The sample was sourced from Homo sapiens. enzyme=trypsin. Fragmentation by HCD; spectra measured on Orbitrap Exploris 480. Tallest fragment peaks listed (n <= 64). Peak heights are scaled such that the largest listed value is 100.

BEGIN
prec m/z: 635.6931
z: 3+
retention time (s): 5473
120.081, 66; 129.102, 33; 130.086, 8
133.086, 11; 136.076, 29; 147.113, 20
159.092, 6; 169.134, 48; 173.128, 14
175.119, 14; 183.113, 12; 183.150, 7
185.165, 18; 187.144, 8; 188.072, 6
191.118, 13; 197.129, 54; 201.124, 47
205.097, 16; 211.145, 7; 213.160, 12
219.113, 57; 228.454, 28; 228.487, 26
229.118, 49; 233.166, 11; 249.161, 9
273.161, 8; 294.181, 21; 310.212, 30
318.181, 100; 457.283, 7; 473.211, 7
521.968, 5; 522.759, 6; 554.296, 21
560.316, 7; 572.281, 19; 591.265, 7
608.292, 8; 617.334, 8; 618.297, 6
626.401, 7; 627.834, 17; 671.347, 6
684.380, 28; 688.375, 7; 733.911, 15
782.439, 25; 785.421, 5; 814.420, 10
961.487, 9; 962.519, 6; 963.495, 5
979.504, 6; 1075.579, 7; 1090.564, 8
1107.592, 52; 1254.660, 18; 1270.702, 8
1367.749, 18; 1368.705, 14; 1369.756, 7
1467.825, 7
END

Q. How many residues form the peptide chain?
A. It has 16 residues.

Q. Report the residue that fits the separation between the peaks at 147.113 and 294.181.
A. A difference of 147.068 is observed; it matches phenylalanine (F), residue mass 147.068.

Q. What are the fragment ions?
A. 120.081: F immonium; 129.102: y1-H2O; 130.086: y1-NH3; 147.113: y1; 201.124: a2; 229.118: b2; 294.181: y2; 310.212: int(LPV); 318.181: int(LGF); 457.283: int(PVLF); 554.296: y9++; 627.834: y10++; 684.380: y11++; 733.911: y12++; 782.439: y13++; 1090.564: y9-NH3; 1107.592: y9; 1254.660: y10; 1367.749: y11

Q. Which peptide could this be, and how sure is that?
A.
1) LDLPVLFPNRLGFEFK (very high)

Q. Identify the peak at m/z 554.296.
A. You are looking at y9++ at m/z 554.296, which corresponds to the last 9 residues (PNRLGFEFK), charge 2+.